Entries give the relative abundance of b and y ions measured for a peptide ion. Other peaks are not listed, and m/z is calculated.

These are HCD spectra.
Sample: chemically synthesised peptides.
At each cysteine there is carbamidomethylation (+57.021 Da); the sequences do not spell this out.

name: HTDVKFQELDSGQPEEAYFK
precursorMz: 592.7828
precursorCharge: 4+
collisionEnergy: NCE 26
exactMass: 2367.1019
[147.113, 9%] [y1]
[239.114, 5%] [b2]
[294.181, 5%] [y2]
[354.141, 2%] [b3]
[428.719, 2%] [b7++]
[442.213, 100%] [y7++]
[453.209, 9%] [b4]
[453.218, 9%] [b12+++]
[457.245, 5%] [y3]
[493.241, 6%] [b8++]
[528.282, 9%] [y4]
[549.783, 10%] [b9++]
[581.304, 7%] [b5]
[607.296, 25%] [b10++]
[650.812, 10%] [b11++]
[657.324, 18%] [y5]
[679.323, 29%] [b12++]
[743.352, 24%] [b13++]
[744.355, 7%] [y19+++]
[786.367, 11%] [y6]
[883.420, 86%] [y7]
[985.474, 2%] [b8]

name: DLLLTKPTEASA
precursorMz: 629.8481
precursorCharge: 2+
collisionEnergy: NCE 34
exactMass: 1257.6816
[177.087, 43%] [y2]
[229.118, 100%] [b2]
[248.124, 3%] [y3]
[342.202, 54%] [b3]
[377.167, 2%] [y4]
[455.286, 8%] [b4]
[478.214, 1%] [y5]
[556.334, 5%] [b5]
[575.267, 44%] [y6]
[684.429, 1%] [b6]
[703.362, 14%] [y7]
[781.482, 1%] [b7]
[804.410, 29%] [y8]
[882.529, 1%] [b8]
[917.494, 23%] [y9]
[1011.572, 5%] [b9]
[1030.578, 9%] [y10]
[1082.609, 3%] [b10]

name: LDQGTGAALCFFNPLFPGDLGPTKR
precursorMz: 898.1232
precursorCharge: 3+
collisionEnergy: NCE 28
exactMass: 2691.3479
[175.119, 6%] [y1]
[229.118, 15%] [b2]
[336.214, 6%] [y6++]
[357.177, 12%] [b3]
[414.198, 5%] [b4]
[422.238, 2%] [y8++]
[470.764, 48%] [y9++]
[501.314, 4%] [y4]
[515.246, 7%] [b5]
[544.298, 18%] [y10++]
[558.336, 9%] [y5]
[643.305, 6%] [b7]
[649.367, 20%] [y12++]
[671.420, 17%] [y6]
[706.388, 7%] [y13++]
[714.342, 9%] [b8]
[779.922, 5%] [y14++]
[827.426, 7%] [b9]
[843.468, 7%] [y8]
[853.457, 10%] [y15++]
[933.472, 27%] [y16++]
[940.521, 100%] [y9]
[987.456, 3%] [b10]
[990.014, 23%] [y17++]
[1025.533, 28%] [y18++]
[1061.051, 11%] [y19++]
[1087.589, 30%] [y10]
[1089.562, 40%] [y20++]
[1134.525, 3%] [b11]
[1140.086, 13%] [y21++]
[1168.596, 36%] [y22++]
[1232.626, 8%] [y23++]
[1290.139, 7%] [y24++]
[1297.726, 29%] [y12]
[1395.636, 8%] [b13]
[1411.769, 7%] [y13]
[1558.838, 3%] [y14]

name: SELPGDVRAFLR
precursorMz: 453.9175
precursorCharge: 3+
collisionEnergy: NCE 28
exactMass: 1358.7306
[175.119, 2%] [y1]
[217.082, 26%] [b2]
[330.166, 3%] [b3]
[331.708, 1%] [y5++]
[381.243, 21%] [y6++]
[438.756, 1%] [y7++]
[467.267, 4%] [y8++]
[506.309, 1%] [y4]
[515.793, 100%] [y9++]
[572.335, 43%] [y10++]
[636.857, 2%] [y11++]

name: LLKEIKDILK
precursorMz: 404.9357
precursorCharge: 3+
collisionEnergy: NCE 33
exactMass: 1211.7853
[147.113, 100%] [y1]
[227.175, 13%] [b2]
[260.197, 47%] [y2]
[373.281, 25%] [y3]
[420.763, 13%] [b7++]
[484.313, 24%] [b4]
[488.308, 43%] [y4]
[493.816, 28%] [y8++]
[550.358, 14%] [y9++]
[616.403, 19%] [y5]
[729.487, 16%] [y6]
[840.519, 15%] [b7]
[858.529, 28%] [y7]
[953.603, 6%] [b8]

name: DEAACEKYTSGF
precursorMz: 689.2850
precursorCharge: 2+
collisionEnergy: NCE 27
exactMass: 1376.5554
[166.086, 51%] [y1]
[223.108, 51%] [y2]
[245.077, 100%] [b2]
[310.140, 24%] [y3]
[316.114, 87%] [b3]
[387.151, 27%] [b4]
[402.663, 1%] [b7++]
[411.187, 7%] [y4]
[496.213, 14%] [y8++]
[531.732, 5%] [y9++]
[534.719, 2%] [b9++]
[547.182, 5%] [b5]
[567.250, 7%] [y10++]
[574.251, 5%] [y5]
[578.235, 1%] [b10++]
[606.745, 1%] [b11++]
[631.772, 1%] [y11++]
[676.224, 7%] [b6]
[702.346, 18%] [y6]
[804.319, 3%] [b7]
[831.388, 26%] [y7]
[967.383, 13%] [b8]
[991.419, 52%] [y8]
[1062.456, 33%] [y9]
[1068.430, 18%] [b9]
[1133.493, 20%] [y10]
[1155.462, 8%] [b10]
[1212.484, 5%] [b11]

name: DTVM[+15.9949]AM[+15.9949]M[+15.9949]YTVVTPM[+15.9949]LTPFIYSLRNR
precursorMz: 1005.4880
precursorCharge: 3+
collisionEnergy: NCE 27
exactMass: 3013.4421
[175.119, 29%] [y1]
[316.150, 37%] [b3]
[463.186, 30%] [b4]
[583.327, 44%] [y9++]
[633.851, 40%] [y10++]
[681.258, 30%] [b6]
[812.437, 39%] [y13++]
[862.961, 70%] [y14++]
[912.495, 100%] [y15++]
[962.030, 30%] [y16++]
[1012.554, 77%] [y17++]
[1094.085, 46%] [y18++]
[1276.639, 32%] [y21++]
[1363.651, 24%] [b23++]

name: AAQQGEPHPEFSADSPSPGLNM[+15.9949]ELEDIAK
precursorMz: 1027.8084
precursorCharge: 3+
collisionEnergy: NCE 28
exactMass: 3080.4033
[143.081, 3%] [b2]
[147.113, 4%] [y1]
[218.150, 8%] [y2]
[271.140, 5%] [b3]
[331.234, 5%] [y3]
[399.199, 3%] [b4]
[446.261, 6%] [y4]
[456.220, 2%] [b5]
[482.736, 1%] [y8++]
[539.758, 2%] [y9++]
[575.304, 5%] [y5]
[585.263, 4%] [b6]
[596.300, 1%] [y10++]
[640.289, 1%] [b12++]
[673.337, 100%] [y12++]
[688.388, 4%] [y6]
[716.853, 3%] [y13++]
[765.379, 29%] [y14++]
[776.837, 5%] [b15++]
[808.895, 5%] [y15++]
[817.430, 4%] [y7]
[819.374, 6%] [b8]
[825.363, 2%] [b16++]
[868.879, 6%] [b17++]
[901.927, 1%] [y17++]
[917.406, 1%] [b18++]
[945.916, 2%] [b19++]
[964.466, 4%] [y8]
[1002.458, 1%] [b20++]
[1018.978, 2%] [y19++]
[1045.470, 1%] [b10]
[1078.509, 11%] [y9]
[1132.025, 2%] [y21++]
[1132.997, 1%] [b22++]
[1191.593, 3%] [y10]
[1192.538, 3%] [b11]
[1200.555, 2%] [y22++]
[1248.614, 5%] [y11]
[1249.081, 3%] [y23++]
[1279.570, 2%] [b12]
[1342.113, 4%] [y25++]
[1345.667, 24%] [y12]
[1350.607, 3%] [b13]
[1406.143, 1%] [y26++]
[1432.699, 5%] [y13]
[1465.634, 8%] [b14]
[1529.752, 6%] [y14]
[1552.666, 14%] [b15]
[1616.784, 1%] [y15]
[1736.751, 8%] [b17]

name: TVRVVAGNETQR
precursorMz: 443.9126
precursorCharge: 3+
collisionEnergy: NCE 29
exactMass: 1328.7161
[175.119, 92%] [y1]
[201.123, 38%] [b2]
[278.184, 27%] [b5++]
[303.178, 35%] [y2]
[404.225, 98%] [y3]
[456.293, 44%] [b4]
[487.257, 25%] [y9++]
[533.268, 71%] [y4]
[555.361, 100%] [b5]
[565.307, 29%] [y10++]
[626.398, 43%] [b6]
[647.311, 51%] [y5]
[683.420, 64%] [b7]
[704.332, 65%] [y6]
[775.369, 27%] [y7]
[797.463, 36%] [b8]

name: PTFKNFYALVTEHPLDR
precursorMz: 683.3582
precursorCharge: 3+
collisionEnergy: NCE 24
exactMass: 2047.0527
[175.119, 70%] [y1]
[319.174, 22%] [y5++]
[434.220, 19%] [y7++]
[485.245, 23%] [b8++]
[500.283, 73%] [y4]
[541.787, 50%] [b9++]
[575.814, 33%] [y10++]
[591.321, 88%] [b10++]
[637.342, 53%] [y5]
[657.346, 24%] [y11++]
[730.880, 22%] [y12++]
[766.384, 21%] [y6]
[774.896, 67%] [b13++]
[787.902, 72%] [y13++]
[851.949, 48%] [y14++]
[867.432, 100%] [y7]
[925.483, 50%] [y15++]
[937.478, 47%] [b16++]
[976.007, 26%] [y16++]
[1082.567, 26%] [b9]
[1181.635, 29%] [b10]

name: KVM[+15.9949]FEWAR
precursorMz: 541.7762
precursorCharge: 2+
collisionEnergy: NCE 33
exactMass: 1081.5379
[175.119, 60%] [y1]
[228.171, 21%] [b2]
[246.156, 15%] [y2]
[354.677, 1%] [y5++]
[375.206, 5%] [b3]
[419.202, 2%] [b6++]
[428.195, 7%] [y6++]
[432.235, 46%] [y3]
[477.729, 5%] [y7++]
[522.274, 1%] [b4]
[561.278, 34%] [y4]
[651.317, 25%] [b5]
[708.346, 92%] [y5]
[837.396, 10%] [b6]
[855.382, 100%] [y6]
[908.433, 4%] [b7]
[954.450, 52%] [y7]

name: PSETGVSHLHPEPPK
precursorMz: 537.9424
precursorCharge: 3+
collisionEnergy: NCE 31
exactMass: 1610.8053
[147.113, 15%] [y1]
[171.113, 2%] [y3++]
[185.092, 21%] [b2]
[244.166, 14%] [y2]
[284.160, 4%] [y5++]
[314.135, 8%] [b3]
[341.218, 100%] [y3]
[352.690, 8%] [y6++]
[398.185, 12%] [b8++]
[409.232, 3%] [y7++]
[415.182, 5%] [b4]
[477.761, 3%] [y8++]
[521.277, 8%] [y9++]
[523.257, 22%] [b10++]
[567.314, 28%] [y5]
[570.812, 4%] [y10++]
[571.272, 4%] [b6]
[571.783, 4%] [b11++]
[599.322, 20%] [y11++]
[636.304, 38%] [b12++]
[649.846, 33%] [y12++]
[684.831, 8%] [b13++]
[704.373, 13%] [y6]
[714.367, 31%] [y13++]
[757.884, 65%] [y14++]
[817.457, 4%] [y7]
[908.447, 5%] [b9]
[1041.548, 5%] [y9]

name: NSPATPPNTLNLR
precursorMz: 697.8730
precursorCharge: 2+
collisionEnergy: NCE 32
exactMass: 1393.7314
[175.119, 2%] [y1]
[202.082, 6%] [b2]
[288.203, 1%] [y2]
[299.135, 4%] [b3]
[365.714, 1%] [y6++]
[370.172, 4%] [b4]
[402.246, 2%] [y3]
[414.240, 7%] [y7++]
[462.767, 67%] [y8++]
[471.220, 4%] [b5]
[513.291, 5%] [y9++]
[515.330, 2%] [y4]
[568.273, 1%] [b6]
[597.336, 7%] [y11++]
[616.378, 2%] [y5]
[730.421, 3%] [y6]
[827.473, 18%] [y7]
[924.526, 100%] [y8]
[1025.574, 13%] [y9]
[1096.611, 7%] [y10]
[1193.664, 9%] [y11]

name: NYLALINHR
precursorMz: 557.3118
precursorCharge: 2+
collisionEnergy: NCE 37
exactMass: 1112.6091
[175.119, 34%] [y1]
[270.156, 1%] [y4++]
[278.114, 37%] [b2]
[312.178, 10%] [y2]
[326.698, 3%] [y5++]
[362.217, 3%] [y6++]
[391.198, 32%] [b3]
[418.759, 2%] [y7++]
[426.221, 19%] [y3]
[462.235, 6%] [b4]
[539.305, 33%] [y4]
[575.319, 1%] [b5]
[652.389, 45%] [y5]
[723.426, 100%] [y6]
[836.510, 52%] [y7]
[999.573, 2%] [y8]